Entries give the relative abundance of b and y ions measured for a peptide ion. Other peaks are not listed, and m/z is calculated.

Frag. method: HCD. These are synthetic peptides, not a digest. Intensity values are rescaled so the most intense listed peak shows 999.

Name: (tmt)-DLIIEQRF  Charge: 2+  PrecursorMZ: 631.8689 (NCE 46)
166.0863;70 <y1>
322.1874;60 <y2>
345.1971;899 <b1>
450.2459;210 <y3>
458.2812;999 <b2>
571.3653;729 <b3>
579.2885;20 <y4>
684.4493;150 <b4>
692.3726;20 <y5>
805.4567;20 <y6>
813.4919;60 <b5>
918.5407;70 <y7>

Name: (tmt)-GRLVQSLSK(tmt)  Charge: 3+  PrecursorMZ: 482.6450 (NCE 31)
222.1500;91 <b2^2+>
376.2757;545 <y1>
392.2556;182 <b5^2+>
435.7716;182 <b6^2+>
463.3078;999 <y2>
492.3136;182 <b7^2+>
576.3918;363 <y3>
663.4238;545 <y4>
791.4824;182 <y5>

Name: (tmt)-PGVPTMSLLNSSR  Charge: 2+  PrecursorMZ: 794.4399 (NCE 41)
175.1190;370 <y1>
262.1510;70 <y2>
327.2230;30 <b1>
349.1830;80 <y3>
384.2444;999 <b2>
463.2259;60 <y4>
483.3128;629 <b3>
576.3100;70 <y5>
681.4133;130 <b5>
689.3940;40 <y6>
776.4261;70 <y7>
812.4538;80 <b6>
899.4858;140 <b7>
907.4666;70 <y8>
1008.5143;40 <y9>
1012.5699;50 <b8>
1105.5670;410 <y10>
1204.6354;30 <y11>
1261.6569;40 <y12>

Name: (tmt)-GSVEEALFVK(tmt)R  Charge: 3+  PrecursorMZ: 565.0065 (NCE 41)
175.1190;859 <y1>
266.6920;40 <y2^2+>
287.1917;130 <b1>
316.2263;50 <y3^2+>
374.2237;330 <b2>
389.7605;90 <y4^2+>
446.3025;110 <y5^2+>
473.2921;480 <b3>
481.8211;440 <y6^2+>
532.3768;90 <y2>
546.3423;200 <y7^2+>
602.3347;809 <b4>
610.8636;90 <y8^2+>
631.4453;100 <y3>
660.3979;90 <y9^2+>
703.9139;100 <y10^2+>
731.3773;999 <b5>
778.5137;200 <y4>
802.4144;889 <b6>
891.5977;120 <y5>
915.4985;360 <b7>
962.6348;130 <y6>
1062.5669;140 <b8>
1091.6775;90 <y7>
1161.6353;70 <b9>
1220.7201;100 <y8>
1319.7885;20 <y9>

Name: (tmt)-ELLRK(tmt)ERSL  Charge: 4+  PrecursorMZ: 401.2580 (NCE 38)
132.1019;70 <y1>
219.1339;50 <y2>
339.8837;20 <y6^3+>
359.2128;999 <b1>
366.9182;30 <b5^3+>
371.2447;80 <b4^2+>
375.2350;160 <y3>
377.5784;290 <y7^3+>
409.9324;180 <b6^3+>
415.2731;190 <y8^3+>
431.2714;270 <y5^2+>
461.9661;50 <b7^3+>
472.2969;729 <b2>
490.9767;30 <b8^3+>
504.2776;90 <y4>
585.3809;120 <b3>
614.3949;100 <b6^2+>

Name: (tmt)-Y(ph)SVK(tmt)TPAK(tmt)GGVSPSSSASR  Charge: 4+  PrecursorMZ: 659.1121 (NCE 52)
175.1190;999 <y1>
262.1510;170 <y2>
333.1881;160 <y3>
346.1721;40 <y7^2+>
420.2201;190 <y4>
473.1999;470 <b1>
507.2521;170 <y5>
508.7827;220 <b4^2+>
560.2319;500 <b2>
586.3370;130 <b10^3+>
594.2842;160 <y6>
643.3515;50 <b7^2+>
659.3003;270 <b3>
691.3369;450 <y7>
758.9177;120 <y14^2+>
778.3690;230 <y8>
877.4374;40 <y9>
934.4589;110 <y10>
991.4803;280 <y11>
1016.5582;50 <b4>

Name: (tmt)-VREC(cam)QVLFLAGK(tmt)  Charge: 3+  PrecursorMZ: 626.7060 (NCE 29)
307.6948;10 <b3^2+>
309.2128;40 <y4^2+>
376.2757;70 <y1>
382.7470;20 <y5^2+>
387.7101;30 <b4^2+>
433.2972;420 <y2>
451.7394;80 <b5^2+>
501.2736;290 <b6^2+>
504.3343;679 <y3>
557.8157;769 <b7^2+>
617.4184;320 <y4>
631.3499;999 <b8^2+>
687.8919;679 <b9^2+>
723.4105;430 <b10^2+>
751.9212;50 <b11^2+>
764.4868;280 <y5>
877.5709;80 <y6>
1001.5400;50 <b6>
1114.6240;70 <b7>
1261.6925;50 <b8>

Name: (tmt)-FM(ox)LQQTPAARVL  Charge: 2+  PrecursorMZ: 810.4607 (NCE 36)
132.1019;62 <y1>
231.1703;250 <y2>
377.2386;999 <b1>
387.2714;125 <y3>
458.3085;62 <y4>
524.2740;250 <b2>
626.3984;812 <y6>
637.3581;125 <b3>
695.3792;125 <b10^2+>
727.4461;250 <y7>
744.9133;62 <b11^2+>
765.4167;125 <b4>
855.5047;312 <y8>
893.4752;125 <b5>
983.5632;312 <y9>
994.5229;187 <b6>
1096.6473;250 <y10>

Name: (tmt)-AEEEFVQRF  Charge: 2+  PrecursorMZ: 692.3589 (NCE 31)
166.0863;80 <y1>
301.2073;260 <b1>
322.1874;90 <y2>
430.2499;290 <b2>
450.2459;90 <y3>
549.3143;140 <y4>
559.2925;340 <b3>
609.8195;709 <b8^2+>
688.3351;999 <b4>
696.3828;430 <y5>
825.4254;250 <y6>
835.4035;959 <b5>
934.4719;589 <b6>
954.4680;220 <y7>
1062.5305;230 <b7>
1083.5105;260 <y8>

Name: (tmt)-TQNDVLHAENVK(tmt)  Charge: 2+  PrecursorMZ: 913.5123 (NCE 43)
331.2179;160 <b1>
376.2757;230 <y1>
459.2765;110 <b2>
475.3441;80 <y2>
573.3194;80 <b3>
589.3871;120 <y3>
688.3463;999 <b4>
718.4297;80 <y4>
787.4147;340 <b5>
789.4668;160 <y5>
900.4988;270 <b6>
926.5257;60 <y6>
1037.5577;60 <b7>

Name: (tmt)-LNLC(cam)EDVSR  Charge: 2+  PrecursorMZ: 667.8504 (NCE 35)
175.1190;569 <y1>
262.1510;110 <y2>
343.2543;300 <b1>
361.2194;999 <y3>
457.2972;300 <b2>
476.2463;150 <y4>
570.3813;190 <b3>
605.2889;30 <y5>
730.4119;80 <b4>
765.3196;50 <y6>
859.4545;60 <b5>
878.4036;40 <y7>
974.4814;340 <b6>
992.4466;110 <y8>
1073.5498;30 <b7>
1160.5819;50 <b8>